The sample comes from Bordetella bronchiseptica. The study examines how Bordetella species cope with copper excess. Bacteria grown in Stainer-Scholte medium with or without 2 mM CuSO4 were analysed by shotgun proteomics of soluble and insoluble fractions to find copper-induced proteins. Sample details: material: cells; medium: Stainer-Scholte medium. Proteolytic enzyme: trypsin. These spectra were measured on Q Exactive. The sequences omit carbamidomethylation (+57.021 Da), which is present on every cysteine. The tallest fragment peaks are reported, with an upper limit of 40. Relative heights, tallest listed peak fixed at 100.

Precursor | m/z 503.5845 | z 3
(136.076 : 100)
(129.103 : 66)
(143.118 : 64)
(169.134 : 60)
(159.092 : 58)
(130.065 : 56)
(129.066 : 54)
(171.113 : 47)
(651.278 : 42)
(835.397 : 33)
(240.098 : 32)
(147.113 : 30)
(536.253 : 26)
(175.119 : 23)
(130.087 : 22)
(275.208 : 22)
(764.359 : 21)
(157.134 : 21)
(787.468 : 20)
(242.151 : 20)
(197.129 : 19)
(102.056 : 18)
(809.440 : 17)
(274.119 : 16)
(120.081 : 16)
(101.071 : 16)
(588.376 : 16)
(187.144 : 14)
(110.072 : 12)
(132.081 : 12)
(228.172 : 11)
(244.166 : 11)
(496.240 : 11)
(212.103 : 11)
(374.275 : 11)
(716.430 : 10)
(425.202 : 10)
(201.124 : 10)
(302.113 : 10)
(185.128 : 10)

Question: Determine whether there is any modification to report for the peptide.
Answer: No, none to report.

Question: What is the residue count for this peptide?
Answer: It has 12 residues.

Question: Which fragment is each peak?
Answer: 147.11 y1; 275.21 y2; 374.28 y3; 588.38 y5; 716.43 y6; 787.47 y7; 129.10 y1-H2O; 130.09 y1-NH3; 240.10 b2-H2O; 102.06 a1; 101.07 Imm-Q; 136.08 Imm-Y; 159.09 Imm-W

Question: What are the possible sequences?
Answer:
1. EQYDWAQDVVKK (confidence 99%)

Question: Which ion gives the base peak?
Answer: The ion Imm-Y accounts for m/z 136.076: the immonium ion of tyrosine.

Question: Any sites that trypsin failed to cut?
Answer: Yes, 1: after K11.